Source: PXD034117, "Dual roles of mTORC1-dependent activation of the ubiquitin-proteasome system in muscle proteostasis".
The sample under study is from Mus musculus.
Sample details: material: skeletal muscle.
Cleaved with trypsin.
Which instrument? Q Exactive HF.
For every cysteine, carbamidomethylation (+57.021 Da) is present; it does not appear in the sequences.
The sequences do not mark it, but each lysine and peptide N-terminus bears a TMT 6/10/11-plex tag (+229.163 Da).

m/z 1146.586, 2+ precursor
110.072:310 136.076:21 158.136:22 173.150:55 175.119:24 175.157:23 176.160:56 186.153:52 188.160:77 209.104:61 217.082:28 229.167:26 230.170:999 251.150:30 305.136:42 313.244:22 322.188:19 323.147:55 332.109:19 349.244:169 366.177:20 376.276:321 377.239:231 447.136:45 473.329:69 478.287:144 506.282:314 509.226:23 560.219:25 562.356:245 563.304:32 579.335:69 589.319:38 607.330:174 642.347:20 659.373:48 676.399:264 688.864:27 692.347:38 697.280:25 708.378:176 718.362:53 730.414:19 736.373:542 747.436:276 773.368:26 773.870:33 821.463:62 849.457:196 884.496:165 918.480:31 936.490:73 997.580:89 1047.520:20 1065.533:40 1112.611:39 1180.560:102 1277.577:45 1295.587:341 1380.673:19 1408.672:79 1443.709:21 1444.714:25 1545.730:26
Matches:
- FETEISEDDIHANWK (confidence 99%)
Chemical formula: C97[13C]8H156N22[15N]2O33 | Cleavages seen: 14 of 14 | From protein: Titin (Ttn, A2ASS6) | Taxon: Mus musculus | Neutral mass: 2291.157 Da
Marked peaks: 230.170: intact tag | 736.373: b4 | 1295.587: b9 | 376.276: y1 | 506.282: b2 | 110.072: imm H | 747.436: y4 | 676.399: y3 | 562.356: y2 | 377.239: b1 | 849.457: b5 | 708.378: a4 | 607.330: b3 | 349.244: a1 | 884.496: y5 | 478.287: a2 | 1180.560: b8 | 997.580: y6 | 1408.672: b10 | 936.490: b6 | 579.335: a3 | 821.463: a5 | 209.104: internal HA | 323.147: internal HAN | 718.362: b4-H2O | 659.373: y3-NH3 | 1277.577: b9-H2O | 447.136: internal SEDD | 1065.533: b7 | 1112.611: y7 | 589.319: b3-H2O | 773.870: b11++ 13C | 918.480: b6-H2O | 251.150: internal IH | 217.082: internal SE | 773.368: b11++ | 1545.730: b11 | 1444.714: y10 13C | 509.226: internal HANW | 1443.709: y10 | 1047.520: b7-H2O | 366.177: internal DIH | 730.414: y4-NH3 | 322.188: internal IHA | 332.109: internal SED | 1380.673: a10